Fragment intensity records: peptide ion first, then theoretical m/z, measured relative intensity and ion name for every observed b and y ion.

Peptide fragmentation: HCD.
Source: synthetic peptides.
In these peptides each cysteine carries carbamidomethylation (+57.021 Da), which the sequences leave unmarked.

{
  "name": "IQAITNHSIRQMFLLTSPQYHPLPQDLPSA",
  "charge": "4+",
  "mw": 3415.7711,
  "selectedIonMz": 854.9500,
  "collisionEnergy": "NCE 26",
  "mz_array": [177.087, 242.150, 274.140, 313.187, 387.224, 697.372, 727.362, 770.906, 778.421, 827.448, 851.449, 880.460, 883.990, 897.479, 934.514, 937.499, 972.516, 978.030, 978.537, 1010.859, 1048.553, 1090.586, 1172.118, 1240.647, 1276.670, 1345.715, 1515.785],
  "intensity_array": [41, 86, 999, 68, 18, 37, 27, 117, 24, 248, 23, 23, 169, 104, 125, 18, 42, 60, 88, 422, 223, 25, 24, 63, 37, 104, 23],
  "ion": ["y(2)", "b(2)", "y(3)", "b(3)", "y(4)", "b(12)++", "y(7)", "b(13)++", "b(7)", "b(14)++", "y(22)+++", "y(23)+++", "b(15)++", "b(23)+++", "b(16)++", "y(9)", "b(25)+++", "b(17)++", "b(9)", "b(26)+++", "b(27)+++", "b(19)++", "b(20)++", "b(21)++", "y(22)++", "b(23)++", "b(26)++"]
}

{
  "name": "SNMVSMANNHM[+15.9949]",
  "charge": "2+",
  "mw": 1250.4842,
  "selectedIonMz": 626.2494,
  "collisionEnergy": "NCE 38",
  "mz_array": [166.053, 202.082, 303.112, 333.123, 417.155, 432.191, 519.223, 531.198, 602.235, 733.276, 820.308, 919.376],
  "intensity_array": [199, 999, 134, 203, 47, 9, 10, 35, 75, 35, 124, 41],
  "ion": ["y(1)", "b(2)", "y(2)", "b(3)", "y(3)", "b(4)", "b(5)", "y(4)", "y(5)", "y(6)", "y(7)", "y(8)"]
}

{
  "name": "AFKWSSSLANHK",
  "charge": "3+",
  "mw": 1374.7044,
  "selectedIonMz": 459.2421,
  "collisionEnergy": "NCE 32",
  "mz_array": [147.113, 219.113, 235.130, 284.172, 291.672, 310.663, 335.188, 347.208, 378.704, 398.215, 422.220, 454.237, 469.252, 515.259, 533.287, 579.307, 582.336, 620.319, 652.841, 669.368, 707.351, 756.400, 794.383, 843.432, 1029.511],
  "intensity_array": [163, 120, 56, 387, 130, 12, 85, 52, 33, 317, 74, 50, 999, 141, 130, 420, 396, 104, 41, 325, 96, 184, 130, 279, 219],
  "ion": ["y(1)", "b(2)", "y(4)++", "y(2)", "y(5)++", "b(5)++", "y(6)++", "b(3)", "y(7)++", "y(3)", "y(8)++", "b(8)++", "y(4)", "y(9)++", "b(4)", "y(10)++", "y(5)", "b(5)", "y(11)++", "y(6)", "b(6)", "y(7)", "b(7)", "y(8)", "y(9)"]
}

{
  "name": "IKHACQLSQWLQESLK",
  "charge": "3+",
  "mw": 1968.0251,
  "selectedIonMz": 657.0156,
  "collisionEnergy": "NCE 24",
  "mz_array": [147.113, 347.229, 369.689, 426.231, 452.250, 469.747, 476.271, 516.280, 533.777, 604.330, 610.313, 626.816, 683.358, 717.414, 738.372, 760.382, 811.909, 851.456, 855.425, 864.430, 903.493, 1031.552, 1066.546, 1118.584],
  "intensity_array": [263, 84, 59, 223, 105, 235, 66, 68, 289, 999, 92, 372, 241, 378, 93, 124, 117, 144, 164, 153, 471, 186, 184, 179],
  "ion": ["y(1)", "y(3)", "b(6)++", "b(7)++", "y(7)++", "b(8)++", "y(4)", "y(8)++", "b(9)++", "y(5)", "b(5)", "b(10)++", "b(11)++", "y(6)", "b(6)", "y(12)++", "b(13)++", "b(7)", "b(14)++", "y(14)++", "y(7)", "y(8)", "b(9)", "y(9)"]
}

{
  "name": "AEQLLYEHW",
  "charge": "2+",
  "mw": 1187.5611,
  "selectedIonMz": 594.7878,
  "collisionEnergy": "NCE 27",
  "mz_array": [201.087, 205.097, 329.146, 342.156, 374.177, 430.719, 442.230, 471.199, 494.748, 555.314, 634.262, 718.377, 747.346, 860.430, 988.489, 1117.531],
  "intensity_array": [542, 123, 769, 497, 49, 22, 308, 279, 83, 102, 999, 15, 957, 771, 395, 20],
  "ion": ["b(2)", "y(1)", "b(3)", "y(2)", "y(5)++", "y(6)++", "b(4)", "y(3)", "y(7)++", "b(5)", "y(4)", "b(6)", "y(5)", "y(6)", "y(7)", "y(8)"]
}

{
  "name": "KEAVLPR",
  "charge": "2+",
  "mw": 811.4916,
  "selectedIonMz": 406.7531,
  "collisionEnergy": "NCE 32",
  "mz_array": [175.119, 258.145, 272.172, 329.182, 385.256, 484.324, 555.361, 684.404],
  "intensity_array": [299, 115, 162, 39, 173, 182, 960, 999],
  "ion": ["y(1)", "b(2)", "y(2)", "b(3)", "y(3)", "y(4)", "y(5)", "y(6)"]
}

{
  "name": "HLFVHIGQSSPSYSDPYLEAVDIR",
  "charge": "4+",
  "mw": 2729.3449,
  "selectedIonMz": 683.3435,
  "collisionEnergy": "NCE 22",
  "mz_array": [175.119, 288.203, 403.230, 408.235, 485.246, 502.298, 514.256, 538.293, 552.599, 553.791, 573.336, 584.950, 595.806, 602.317, 639.304, 645.833, 676.999, 702.378, 720.013, 727.365, 743.692, 770.881, 815.462, 828.394, 876.921, 958.452, 978.525, 1075.578],
  "intensity_array": [75, 157, 99, 91, 32, 215, 51, 614, 27, 84, 290, 380, 85, 46, 108, 203, 299, 550, 105, 99, 50, 90, 286, 999, 64, 367, 77, 112],
  "ion": ["y(1)", "y(2)", "y(3)", "y(7)++", "b(13)+++", "y(4)", "b(14)+++", "y(9)++", "b(15)+++", "b(10)++", "y(5)", "b(16)+++", "y(10)++", "b(11)++", "b(17)+++", "b(12)++", "b(18)+++", "y(6)", "b(19)+++", "b(13)++", "b(20)+++", "b(14)++", "y(7)", "b(15)++", "b(16)++", "b(17)++", "y(8)", "y(9)"]
}

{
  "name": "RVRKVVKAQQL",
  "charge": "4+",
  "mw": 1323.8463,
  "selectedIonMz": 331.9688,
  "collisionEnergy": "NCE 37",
  "mz_array": [132.102, 206.643, 270.690, 289.540, 313.219, 320.224, 369.758, 412.278, 433.806, 469.325, 533.354, 738.510],
  "intensity_array": [499, 223, 619, 220, 349, 445, 999, 219, 878, 333, 375, 242],
  "ion": ["y(1)", "b(3)++", "b(4)++", "b(7)+++", "b(8)+++", "b(5)++", "b(6)++", "b(3)", "b(7)++", "b(8)++", "b(9)++", "b(6)"]
}

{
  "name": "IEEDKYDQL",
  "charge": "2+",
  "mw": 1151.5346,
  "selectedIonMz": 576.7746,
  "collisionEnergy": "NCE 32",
  "mz_array": [132.102, 243.134, 260.160, 372.177, 375.187, 447.198, 455.711, 487.203, 520.233, 538.251, 615.298, 666.346, 778.362, 781.373, 893.389, 910.415, 1021.447, 1039.458],
  "intensity_array": [192, 999, 60, 56, 32, 19, 21, 78, 20, 47, 31, 158, 72, 241, 376, 700, 295, 505],
  "ion": ["y(1)", "b(2)", "y(2)", "b(3)", "y(3)", "b(7)++", "y(7)++", "b(4)", "y(8)++", "y(4)", "b(5)", "y(5)", "b(6)", "y(6)", "b(7)", "y(7)", "b(8)", "y(8)"]
}

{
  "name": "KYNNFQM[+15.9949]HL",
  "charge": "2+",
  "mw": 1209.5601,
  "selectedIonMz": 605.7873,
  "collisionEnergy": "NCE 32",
  "mz_array": [132.102, 269.161, 292.166, 398.193, 406.208, 416.196, 471.711, 520.251, 540.240, 544.255, 667.320, 691.323, 795.378, 805.366, 919.409, 942.414, 1082.472],
  "intensity_array": [38, 999, 239, 112, 185, 395, 72, 98, 164, 122, 152, 236, 270, 257, 623, 382, 458],
  "ion": ["y(1)", "y(2)", "b(2)", "b(6)++", "b(3)", "y(3)", "b(7)++", "b(4)", "b(8)++", "y(4)", "b(5)", "y(5)", "b(6)", "y(6)", "y(7)", "b(7)", "y(8)"]
}

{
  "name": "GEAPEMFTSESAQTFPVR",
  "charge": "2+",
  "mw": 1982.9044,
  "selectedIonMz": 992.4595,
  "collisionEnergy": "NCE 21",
  "mz_array": [175.119, 187.071, 258.108, 371.240, 484.204, 518.309, 615.244, 619.356, 747.415, 762.313, 818.452, 863.360, 863.909, 899.427, 905.484, 950.392, 963.949, 1034.526, 1121.559, 1166.467, 1222.606, 1237.504, 1365.563, 1369.675, 1466.610, 1500.715, 1613.679, 1726.811],
  "intensity_array": [30, 15, 37, 309, 31, 97, 84, 73, 71, 123, 47, 71, 999, 335, 111, 27, 15, 75, 160, 26, 242, 42, 38, 215, 48, 67, 117, 29],
  "ion": ["y(1)", "b(2)", "b(3)", "y(3)", "b(5)", "y(4)", "b(6)", "y(5)", "y(6)", "b(7)", "y(7)", "b(8)", "y(15)++", "y(16)++", "y(8)", "b(9)", "y(17)++", "y(9)", "y(10)", "b(11)", "y(11)", "b(12)", "b(13)", "y(12)", "b(14)", "y(13)", "b(15)", "y(15)"]
}